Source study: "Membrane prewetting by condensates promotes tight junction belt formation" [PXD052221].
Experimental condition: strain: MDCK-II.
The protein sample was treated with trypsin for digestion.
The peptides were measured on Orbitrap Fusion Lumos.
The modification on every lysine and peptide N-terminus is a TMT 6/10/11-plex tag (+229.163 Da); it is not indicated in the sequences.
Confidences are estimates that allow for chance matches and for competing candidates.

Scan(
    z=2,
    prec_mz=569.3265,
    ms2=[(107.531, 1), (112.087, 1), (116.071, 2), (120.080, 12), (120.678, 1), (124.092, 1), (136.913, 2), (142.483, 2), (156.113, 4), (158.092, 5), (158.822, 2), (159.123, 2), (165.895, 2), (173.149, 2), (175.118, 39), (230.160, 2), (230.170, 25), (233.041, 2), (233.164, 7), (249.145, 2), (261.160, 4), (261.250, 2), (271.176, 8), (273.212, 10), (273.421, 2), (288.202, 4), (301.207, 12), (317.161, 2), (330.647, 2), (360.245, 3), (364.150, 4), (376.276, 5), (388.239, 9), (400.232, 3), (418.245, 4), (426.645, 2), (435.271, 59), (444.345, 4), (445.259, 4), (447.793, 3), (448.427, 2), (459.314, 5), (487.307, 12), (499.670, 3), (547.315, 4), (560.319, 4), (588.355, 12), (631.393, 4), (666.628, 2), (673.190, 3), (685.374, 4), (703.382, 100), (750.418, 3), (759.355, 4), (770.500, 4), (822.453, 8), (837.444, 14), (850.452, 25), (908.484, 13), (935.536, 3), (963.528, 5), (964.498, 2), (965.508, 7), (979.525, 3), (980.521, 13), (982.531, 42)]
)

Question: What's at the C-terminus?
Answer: Arginine, i.e. R.

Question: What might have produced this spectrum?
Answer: ASVTDFLR
Confidence: very strong, 99%
Next best: nothing close

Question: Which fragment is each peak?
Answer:
112.087  immonium R-NH3
120.080  immonium F
158.092  y1-NH3
175.118  y1
230.170  cleaved tag
233.164  int. FL-CO
261.160  int. FL
271.176  y2-NH3
273.212  a1
288.202  y2
301.207  b1
360.245  a2
364.150  int. TDF
388.239  b2
418.245  y3-NH3
435.271  y3
459.314  a3
487.307  b3
560.319  prec-H2O²⁺
588.355  b4
685.374  b5-H2O
703.382  b5
750.418  y6
822.453  a6
837.444  y7
850.452  b6
935.536  a7
963.528  b7

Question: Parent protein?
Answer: pre-rRNA processing protein FTSJ3 (FTSJ3, A0A8C0RJM8), residues 252 to 259.